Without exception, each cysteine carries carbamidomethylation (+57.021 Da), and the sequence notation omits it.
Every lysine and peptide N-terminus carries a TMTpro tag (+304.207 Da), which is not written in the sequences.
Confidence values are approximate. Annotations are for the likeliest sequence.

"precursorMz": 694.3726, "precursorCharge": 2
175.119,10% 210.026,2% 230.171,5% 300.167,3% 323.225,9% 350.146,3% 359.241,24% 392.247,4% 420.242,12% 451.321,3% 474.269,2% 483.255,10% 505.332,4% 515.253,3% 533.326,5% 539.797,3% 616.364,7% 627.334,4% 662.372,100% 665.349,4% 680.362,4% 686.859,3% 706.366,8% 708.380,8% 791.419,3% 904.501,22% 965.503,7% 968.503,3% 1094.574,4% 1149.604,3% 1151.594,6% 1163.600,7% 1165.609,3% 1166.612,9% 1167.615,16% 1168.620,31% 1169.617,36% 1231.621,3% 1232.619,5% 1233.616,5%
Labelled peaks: 175.119 y1 | 359.241 y3 | 474.269 y4 | 708.380 y6 | 968.503 y8 | 420.242 b1 | 533.326 b2 | 680.362 b3 | 515.253 b6 2+ | 791.419 y7-CH4SO | 904.501 y8-CH4SO | 616.364 b3-CH4SO | 965.503 b6-CH4SO | 392.247 a1 | 505.332 a2 | 662.372 p-CH4SO 2+ | 350.146 int. PHD
Interpretation: DLM[Oxidation]PHDLAR 99%
Precursor error: +4.0 ppm; Bonds covered: 6 of 8; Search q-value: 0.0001; Organism: Mus musculus; Neutral mass: 1386.731 Da

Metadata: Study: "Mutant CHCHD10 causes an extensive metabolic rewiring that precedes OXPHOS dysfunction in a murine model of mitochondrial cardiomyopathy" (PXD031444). The biological material was derived from Mus musculus. Conditions of this sample: material: heart. Digestion protease: trypsin. Instrument and fragmentation method: Orbitrap Fusion Lumos, HCD.